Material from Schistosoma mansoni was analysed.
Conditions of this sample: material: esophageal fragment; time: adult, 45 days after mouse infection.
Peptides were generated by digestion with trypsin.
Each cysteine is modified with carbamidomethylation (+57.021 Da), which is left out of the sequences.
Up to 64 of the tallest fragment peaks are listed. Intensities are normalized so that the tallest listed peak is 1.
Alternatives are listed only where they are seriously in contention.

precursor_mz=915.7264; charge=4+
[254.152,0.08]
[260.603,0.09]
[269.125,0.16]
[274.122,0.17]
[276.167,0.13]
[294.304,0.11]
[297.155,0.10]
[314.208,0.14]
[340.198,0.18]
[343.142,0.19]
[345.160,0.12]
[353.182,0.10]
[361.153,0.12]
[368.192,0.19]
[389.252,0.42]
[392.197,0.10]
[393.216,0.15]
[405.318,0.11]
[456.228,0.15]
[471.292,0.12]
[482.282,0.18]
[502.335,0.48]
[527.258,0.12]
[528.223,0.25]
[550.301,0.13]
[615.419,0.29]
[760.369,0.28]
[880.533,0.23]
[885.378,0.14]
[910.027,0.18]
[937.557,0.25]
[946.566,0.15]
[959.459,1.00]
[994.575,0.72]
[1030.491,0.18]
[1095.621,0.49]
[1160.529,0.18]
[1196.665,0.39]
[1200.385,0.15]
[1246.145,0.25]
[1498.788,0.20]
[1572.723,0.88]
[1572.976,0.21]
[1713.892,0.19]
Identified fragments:
276.167: y2
297.155: b4-H2O
314.208: int(ISL)
343.142: int(CIS-H2O)
345.160: int(ACI)
361.153: int(CIS)
368.192: b5-H2O
389.252: y3
502.335: y4
528.223: b6-H2O
615.419: y5
880.533: y7
937.557: y8
994.575: y9
1095.621: y10
1196.665: y11
1498.788: y15
Top hit: GVGTACISLIQATSASRPDIYGSGTTTGGQHLLLTR
Est. probability: 90%
PTMs: only the fixed ones | Formula: C155H259N47O53S | Intensity explained: 45% | Bond coverage: 10 of 35 | Measured neutral mass: 3658.876 Da